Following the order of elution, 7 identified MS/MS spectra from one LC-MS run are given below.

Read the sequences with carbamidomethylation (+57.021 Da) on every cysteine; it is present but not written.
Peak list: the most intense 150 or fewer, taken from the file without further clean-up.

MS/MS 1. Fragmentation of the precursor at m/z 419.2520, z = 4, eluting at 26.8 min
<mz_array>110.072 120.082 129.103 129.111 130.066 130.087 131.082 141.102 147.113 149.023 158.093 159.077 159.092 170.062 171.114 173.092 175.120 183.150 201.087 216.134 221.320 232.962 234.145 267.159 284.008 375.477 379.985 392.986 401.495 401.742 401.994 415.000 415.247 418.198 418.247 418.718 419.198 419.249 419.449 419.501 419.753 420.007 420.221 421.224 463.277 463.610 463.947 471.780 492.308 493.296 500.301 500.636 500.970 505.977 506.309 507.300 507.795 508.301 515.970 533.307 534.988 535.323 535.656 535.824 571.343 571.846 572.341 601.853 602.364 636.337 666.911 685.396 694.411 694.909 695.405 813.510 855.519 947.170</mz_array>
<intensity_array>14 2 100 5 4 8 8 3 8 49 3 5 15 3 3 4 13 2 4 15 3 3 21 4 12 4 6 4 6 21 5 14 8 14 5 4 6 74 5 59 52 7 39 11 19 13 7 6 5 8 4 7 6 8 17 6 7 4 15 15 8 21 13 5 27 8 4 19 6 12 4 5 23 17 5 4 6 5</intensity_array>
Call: ASKGKGLRGSAKIWSK
Conf.: confident, 99%
Close rivals: n/a
Formula: C74H128N24O20
Cleavages seen: 10 of 15
Taxon: Homo sapiens
Matched peaks: y1-H2O at 129.103 | y1-NH3 at 130.087 | a2 at 131.082 | y1 at 147.113 | b2 at 159.077 | imm W at 159.092 | y2-H2O at 216.134 | y2 at 234.145 | y4^2 at 267.159 | y15^4 at 401.495 | precursor-NH3^4 at 415.000 | precursor-NH3^4+i at 415.247 | precursor^4 at 419.249 | precursor^4+i at 419.501 | precursor^4+2i at 419.753 | precursor^4+3i at 420.007 | y13^3 at 463.277 | y13^3+i at 463.610 | y13^3+2i at 463.947 | b10^2 at 471.780 | y14^3 at 505.977 | b11^2 at 507.300 | y9-H2O^2 at 507.795 | y9-H2O^2+i at 508.301 | y4 at 533.307 | y15^3 at 534.988 | b12^2 at 571.343 | b12^2+i at 571.846 | y11^2 at 601.853 | y13^2 at 694.411 | y13^2+i at 694.909 | y13^2+2i at 695.405 | b9 at 855.519

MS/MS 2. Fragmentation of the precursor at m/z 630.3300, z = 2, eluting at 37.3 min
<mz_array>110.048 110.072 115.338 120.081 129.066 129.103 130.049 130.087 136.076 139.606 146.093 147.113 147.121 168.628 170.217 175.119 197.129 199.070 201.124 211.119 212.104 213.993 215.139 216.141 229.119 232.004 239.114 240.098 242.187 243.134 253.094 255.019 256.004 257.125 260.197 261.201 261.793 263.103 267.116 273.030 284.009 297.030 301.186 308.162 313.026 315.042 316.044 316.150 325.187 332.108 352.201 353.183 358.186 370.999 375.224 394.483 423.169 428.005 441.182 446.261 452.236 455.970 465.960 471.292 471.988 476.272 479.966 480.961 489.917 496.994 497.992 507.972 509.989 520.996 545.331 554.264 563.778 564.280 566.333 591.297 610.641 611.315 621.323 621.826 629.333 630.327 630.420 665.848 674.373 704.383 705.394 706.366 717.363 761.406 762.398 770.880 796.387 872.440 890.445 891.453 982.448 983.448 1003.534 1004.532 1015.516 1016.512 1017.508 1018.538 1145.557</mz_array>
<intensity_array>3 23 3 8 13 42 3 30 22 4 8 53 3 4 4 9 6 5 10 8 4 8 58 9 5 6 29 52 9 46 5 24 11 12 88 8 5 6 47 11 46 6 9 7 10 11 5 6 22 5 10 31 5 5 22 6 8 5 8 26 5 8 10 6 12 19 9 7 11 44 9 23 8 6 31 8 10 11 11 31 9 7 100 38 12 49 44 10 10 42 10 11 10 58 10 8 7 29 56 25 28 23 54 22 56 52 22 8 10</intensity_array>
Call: QQIESEVAN(deam)LK
Conf.: confident, 99%
Close rivals: n/a
Formula: C53H90N14O21
Cleavages seen: 9 of 10
Taxon: Homo sapiens
Matched peaks: y1-H2O at 129.103 | y1-NH3 at 130.087 | y1 at 147.113 | int(EV-CO) at 201.124 | int(IE-CO) at 215.139 | int(IE-CO)+i at 216.141 | int(EV) at 229.119 | b2-H2O at 239.114 | b2-NH3 at 240.098 | y2-H2O at 242.187 | int(IE) at 243.134 | b2 at 257.125 | y2 at 260.197 | y2+i at 261.201 | int(SEV) at 316.150 | b3-H2O at 352.201 | b3-NH3 at 353.183 | y3 at 375.224 | y4 at 446.261 | y5 at 545.331 | precursor-H2O^2 at 621.323 | precursor-H2O^2+i at 621.826 | precursor^2 at 630.327 | y6 at 674.373 | y7 at 761.406 | b7-H2O at 796.387 | y8-H2O at 872.440 | y8 at 890.445 | y8+i at 891.453 | b9-H2O at 982.448 | b9-H2O+i at 983.448 | y9 at 1003.534 | y9+i at 1004.532

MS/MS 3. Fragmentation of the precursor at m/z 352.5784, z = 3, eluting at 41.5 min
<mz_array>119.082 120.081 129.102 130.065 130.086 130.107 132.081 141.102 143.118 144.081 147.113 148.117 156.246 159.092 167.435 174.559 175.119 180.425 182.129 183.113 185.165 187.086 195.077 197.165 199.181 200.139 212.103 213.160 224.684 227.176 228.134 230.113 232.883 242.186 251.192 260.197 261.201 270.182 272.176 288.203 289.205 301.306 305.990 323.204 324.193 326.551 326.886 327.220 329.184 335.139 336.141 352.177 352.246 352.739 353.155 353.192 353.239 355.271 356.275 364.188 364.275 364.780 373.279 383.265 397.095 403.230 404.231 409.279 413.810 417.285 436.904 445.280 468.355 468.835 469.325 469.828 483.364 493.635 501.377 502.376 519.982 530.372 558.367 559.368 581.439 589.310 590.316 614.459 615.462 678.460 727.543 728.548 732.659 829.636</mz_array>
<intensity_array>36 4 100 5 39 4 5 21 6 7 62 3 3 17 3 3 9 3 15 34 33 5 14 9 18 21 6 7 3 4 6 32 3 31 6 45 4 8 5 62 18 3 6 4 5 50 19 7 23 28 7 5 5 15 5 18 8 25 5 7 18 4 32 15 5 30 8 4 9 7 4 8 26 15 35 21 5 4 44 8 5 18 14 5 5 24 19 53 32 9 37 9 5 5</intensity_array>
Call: TQVLIKLIK
Conf.: confident, 99%
Close rivals: n/a
Formula: C50H94N12O12
Cleavages seen: 7 of 8
Taxon: Homo sapiens
Matched peaks: y1-H2O at 129.102 | y1-NH3 at 130.086 | y1-H2O+i at 130.107 | y1 at 147.113 | y1+i at 148.117 | b2-H2O at 212.103 | b2 at 230.113 | y2-H2O at 242.186 | y4^2 at 251.192 | y2 at 260.197 | y2+i at 261.201 | b3 at 329.184 | y3-H2O at 355.271 | y3-H2O+i at 356.275 | y6^2 at 364.275 | y6^2+i at 364.780 | y3 at 373.279 | y7^2 at 413.810 | int(LIKL) at 468.355 | y8-NH3^2 at 469.325 | y8-NH3^2+i at 469.828 | y4-H2O at 483.364 | y4 at 501.377 | y4+i at 502.376 | y5 at 614.459 | y5+i at 615.462 | y6 at 727.543 | y6+i at 728.548

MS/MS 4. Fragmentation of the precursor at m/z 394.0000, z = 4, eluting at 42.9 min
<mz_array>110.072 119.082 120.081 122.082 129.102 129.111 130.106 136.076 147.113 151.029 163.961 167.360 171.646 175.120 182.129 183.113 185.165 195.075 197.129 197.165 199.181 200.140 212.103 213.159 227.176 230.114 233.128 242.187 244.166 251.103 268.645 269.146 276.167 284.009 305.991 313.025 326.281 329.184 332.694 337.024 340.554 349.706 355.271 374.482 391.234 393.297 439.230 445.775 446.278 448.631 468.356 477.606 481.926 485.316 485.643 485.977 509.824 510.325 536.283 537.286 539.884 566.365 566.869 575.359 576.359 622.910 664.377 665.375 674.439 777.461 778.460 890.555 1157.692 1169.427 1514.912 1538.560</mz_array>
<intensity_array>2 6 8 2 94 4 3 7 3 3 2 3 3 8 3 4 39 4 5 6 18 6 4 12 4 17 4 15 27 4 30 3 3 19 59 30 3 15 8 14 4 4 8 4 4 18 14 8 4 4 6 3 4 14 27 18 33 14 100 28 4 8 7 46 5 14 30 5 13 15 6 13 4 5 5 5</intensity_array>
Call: TQVLIKLIKPYTR
Conf.: fairly confident, 90%
Close rivals: n/a
Formula: C74H129N19O18
Cleavages seen: 11 of 12
Taxon: Homo sapiens
Matched peaks: imm Y at 136.076 | y1 at 175.120 | b2-H2O at 212.103 | b2 at 230.114 | y4^2 at 268.645 | y4^2+i at 269.146 | y2 at 276.167 | b3 at 329.184 | y5^2 at 332.694 | int(LIK) at 355.271 | y3 at 439.230 | y7^2 at 445.775 | y7^2+i at 446.278 | y11^3 at 448.631 | int(LIKL) at 468.356 | y8^2 at 509.824 | y8^2+i at 510.325 | y4 at 536.283 | y4+i at 537.286 | y9^2 at 566.365 | y9^2+i at 566.869 | y10^2 at 622.910 | y5 at 664.377 | y5+i at 665.375 | y6 at 777.461 | y6+i at 778.460 | y7 at 890.555

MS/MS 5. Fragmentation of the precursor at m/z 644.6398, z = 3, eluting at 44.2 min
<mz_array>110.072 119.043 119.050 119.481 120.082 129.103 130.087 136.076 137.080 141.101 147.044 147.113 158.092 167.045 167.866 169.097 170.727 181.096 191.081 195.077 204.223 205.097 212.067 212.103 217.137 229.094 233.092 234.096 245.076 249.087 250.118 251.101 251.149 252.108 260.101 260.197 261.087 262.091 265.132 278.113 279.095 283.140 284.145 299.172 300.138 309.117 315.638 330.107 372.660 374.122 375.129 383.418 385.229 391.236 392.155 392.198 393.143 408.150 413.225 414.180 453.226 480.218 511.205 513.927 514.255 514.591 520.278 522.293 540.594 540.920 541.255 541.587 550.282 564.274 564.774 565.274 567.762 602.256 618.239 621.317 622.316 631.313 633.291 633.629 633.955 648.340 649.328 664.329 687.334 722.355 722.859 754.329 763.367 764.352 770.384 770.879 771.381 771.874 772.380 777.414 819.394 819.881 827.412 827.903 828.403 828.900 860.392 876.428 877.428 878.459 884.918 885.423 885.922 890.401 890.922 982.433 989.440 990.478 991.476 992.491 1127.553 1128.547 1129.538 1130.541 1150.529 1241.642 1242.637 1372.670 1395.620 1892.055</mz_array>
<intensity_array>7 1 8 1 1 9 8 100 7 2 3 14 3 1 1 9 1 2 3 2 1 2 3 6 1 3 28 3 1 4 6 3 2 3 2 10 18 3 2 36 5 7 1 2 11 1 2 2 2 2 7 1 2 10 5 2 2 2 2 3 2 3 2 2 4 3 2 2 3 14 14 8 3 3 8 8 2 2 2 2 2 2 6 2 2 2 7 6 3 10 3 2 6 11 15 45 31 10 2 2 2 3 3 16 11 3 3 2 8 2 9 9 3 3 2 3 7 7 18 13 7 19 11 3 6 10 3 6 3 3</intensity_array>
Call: YNNPAMLHNIDQ(deam)EMLK
Conf.: fairly confident, 90%
Close rivals: YNNPAMLHN(deam)IDQEMLK (doubtful, 10%)
Formula: C83H130N22O27S2
Cleavages seen: 15 of 15
Taxon: Homo sapiens
Matched peaks, taking the likeliest candidate: imm H at 110.072 | y1-H2O at 129.103 | y1-NH3 at 130.087 | imm Y at 136.076 | imm Y+i at 137.080 | int(PA-CO) at 141.101 | y1 at 147.113 | int(PA) at 169.097 | int(NP) at 212.103 | int(NN) at 229.094 | int(DQ(deam)) at 245.076 | a2 at 250.118 | int(LH) at 251.149 | int(HN) at 252.108 | b2-H2O at 260.101 | y2 at 260.197 | b2-NH3 at 261.087 | b2-NH3+i at 262.091 | b2 at 278.113 | int(NPA) at 283.140 | int(NPA)+i at 284.145 | int(PAM) at 300.138 | int(DQ(deam)E) at 374.122 | b3-NH3 at 375.129 | y3 at 391.236 | b3 at 392.155 | int(PAML) at 413.225 | int(NPAM) at 414.180 | int(AMLH) at 453.226 | int(HNID) at 480.218 | y13^3 at 514.255 | y13^3+i at 514.591 | y4 at 520.278 | int(PAMLH) at 550.282 | y9^2 at 564.774 | y9^2+i at 565.274 | y10^2 at 621.317 | y5-H2O at 631.313 | b11-H2O^2 at 633.291 | y5 at 649.328 | y12^2 at 722.355 | y12^2+i at 722.859 | y6 at 764.352 | y13^2 at 770.879 | y13^2+i at 771.381 | y14-NH3^2 at 819.394 | y14^2 at 827.903 | y14^2+i at 828.403 | y14^2+2i at 828.900 | y7-NH3 at 860.392 | y7 at 877.428 | y15^2 at 884.918 | y15^2+i at 885.423 | y15^2+2i at 885.922 | y8 at 991.476 | y9 at 1128.547 | b10-H2O at 1150.529 | y10 at 1241.642 | y10+i at 1242.637 | y11 at 1372.670 | b12-NH3 at 1395.620

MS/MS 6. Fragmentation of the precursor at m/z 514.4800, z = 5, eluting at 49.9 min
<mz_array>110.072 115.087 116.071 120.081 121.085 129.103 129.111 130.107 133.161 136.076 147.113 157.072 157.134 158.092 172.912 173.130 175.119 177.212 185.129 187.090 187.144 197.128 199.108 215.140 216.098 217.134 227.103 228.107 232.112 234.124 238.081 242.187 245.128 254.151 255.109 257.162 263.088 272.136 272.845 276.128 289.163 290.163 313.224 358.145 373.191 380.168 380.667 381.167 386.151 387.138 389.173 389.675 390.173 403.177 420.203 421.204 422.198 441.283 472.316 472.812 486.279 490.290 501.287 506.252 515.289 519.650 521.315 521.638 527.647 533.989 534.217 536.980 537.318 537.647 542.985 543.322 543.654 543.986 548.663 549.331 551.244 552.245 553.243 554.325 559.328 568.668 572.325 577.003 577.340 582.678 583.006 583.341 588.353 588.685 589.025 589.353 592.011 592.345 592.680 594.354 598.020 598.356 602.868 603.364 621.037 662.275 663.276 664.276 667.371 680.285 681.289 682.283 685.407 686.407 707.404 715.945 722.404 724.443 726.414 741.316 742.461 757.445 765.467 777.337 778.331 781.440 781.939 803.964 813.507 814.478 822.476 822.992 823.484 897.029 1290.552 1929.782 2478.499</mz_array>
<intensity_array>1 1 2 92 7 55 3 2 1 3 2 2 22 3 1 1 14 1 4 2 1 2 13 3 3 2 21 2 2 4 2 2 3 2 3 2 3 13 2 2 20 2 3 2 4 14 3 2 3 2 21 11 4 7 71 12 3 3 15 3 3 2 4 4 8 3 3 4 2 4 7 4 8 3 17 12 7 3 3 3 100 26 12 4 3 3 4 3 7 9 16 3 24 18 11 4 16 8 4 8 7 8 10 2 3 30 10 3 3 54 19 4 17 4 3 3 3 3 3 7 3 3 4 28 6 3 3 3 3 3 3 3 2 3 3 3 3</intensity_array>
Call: ALKQMIKINFKLTNFPEMMNR isolated at M+1
Conf.: fairly confident, 85%
Close rivals: none of these (doubtful, 15%)
Formula: C115H191N31O29S3
Cleavages seen: 15 of 20
Taxon: Homo sapiens
Matched peaks: imm F at 120.081 | imm F+i at 121.085 | a2 at 157.134 | y1-NH3 at 158.092 | y1 at 175.119 | b2 at 185.129 | int(LT-CO) at 187.144 | int(LT-H2O) at 197.128 | int(PE-CO) at 199.108 | int(LT) at 215.140 | int(TN) at 216.098 | int(FP-CO) at 217.134 | int(PE) at 227.103 | int(PE)+i at 228.107 | int(LK) at 242.187 | int(FP) at 245.128 | int(KQ) at 257.162 | int(MM) at 263.088 | y2-NH3 at 272.136 | y4^2 at 276.128 | y2 at 289.163 | y2+i at 290.163 | b3 at 313.224 | int(PEM) at 358.145 | int(QMI) at 373.191 | y6-H2O^2 at 380.168 | y6-H2O^2+i at 380.667 | y6-H2O^2+2i at 381.167 | y6^2 at 389.173 | y6^2+i at 389.675 | y6^2+2i at 390.173 | y3-NH3 at 403.177 | y3 at 420.203 | y3+i at 421.204 | b4 at 441.283 | int(LKQM) at 501.287 | y4-NH3 at 534.217 | b14^3 at 548.663 | y4 at 551.244 | y4+i at 552.245 | y4+2i at 553.243 | b5 at 572.325 | b10^2 at 594.354 | y5-H2O at 662.275 | y5-H2O+i at 663.276 | y5-H2O+2i at 664.276 | y5 at 680.285 | y5+i at 681.289 | b6 at 685.407 | b6+i at 686.407 | b13^2 at 765.467 | y6 at 777.337 | b7 at 813.507

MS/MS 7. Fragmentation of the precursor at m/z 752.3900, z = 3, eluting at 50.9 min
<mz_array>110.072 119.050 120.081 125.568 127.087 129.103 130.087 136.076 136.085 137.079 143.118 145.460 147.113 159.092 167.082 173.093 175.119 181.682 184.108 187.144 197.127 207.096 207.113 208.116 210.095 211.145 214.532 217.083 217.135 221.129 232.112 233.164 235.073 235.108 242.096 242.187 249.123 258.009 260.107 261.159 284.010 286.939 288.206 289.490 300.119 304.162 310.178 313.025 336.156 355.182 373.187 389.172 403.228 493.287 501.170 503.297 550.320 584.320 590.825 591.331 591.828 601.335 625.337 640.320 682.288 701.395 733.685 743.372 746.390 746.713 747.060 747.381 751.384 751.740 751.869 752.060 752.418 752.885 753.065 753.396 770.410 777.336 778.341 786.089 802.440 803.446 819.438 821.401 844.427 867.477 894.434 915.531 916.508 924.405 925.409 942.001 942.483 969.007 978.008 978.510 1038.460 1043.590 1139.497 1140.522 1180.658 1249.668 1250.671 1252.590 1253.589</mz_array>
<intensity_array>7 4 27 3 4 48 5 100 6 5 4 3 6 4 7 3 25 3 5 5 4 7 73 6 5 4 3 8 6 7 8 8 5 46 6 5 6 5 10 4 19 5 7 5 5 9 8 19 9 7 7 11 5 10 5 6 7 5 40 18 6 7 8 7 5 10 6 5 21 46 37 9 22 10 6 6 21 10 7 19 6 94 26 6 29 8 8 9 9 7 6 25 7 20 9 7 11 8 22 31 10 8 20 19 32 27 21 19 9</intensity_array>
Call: QMIKINFKLTNFPEMMNR
Conf.: confident, 99%
Close rivals: n/a
Formula: C100H163N27O26S3
Cleavages seen: 9 of 17
Taxon: Homo sapiens
Matched peaks: imm F at 120.081 | y1 at 175.119 | a2 at 232.112 | b2-H2O at 242.096 | b2 at 260.107 | b3-H2O at 355.182 | b3 at 373.187 | y6^2 at 389.172 | b8-H2O^2 at 493.287 | int(KINF) at 503.297 | b9-NH3^2 at 550.320 | precursor-H2O^3 at 746.390 | precursor-NH3^3 at 746.713 | y6 at 777.336 | y6+i at 778.341 | y13^2 at 821.401 | y7 at 924.405 | y7+i at 925.409 | y15^2 at 942.001 | y8 at 1038.460 | y9 at 1139.497 | y10 at 1252.590 | y10+i at 1253.589

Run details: The sample analysed here came from Homo sapiens. The protease here was trypsin. Fragmentation: HCD.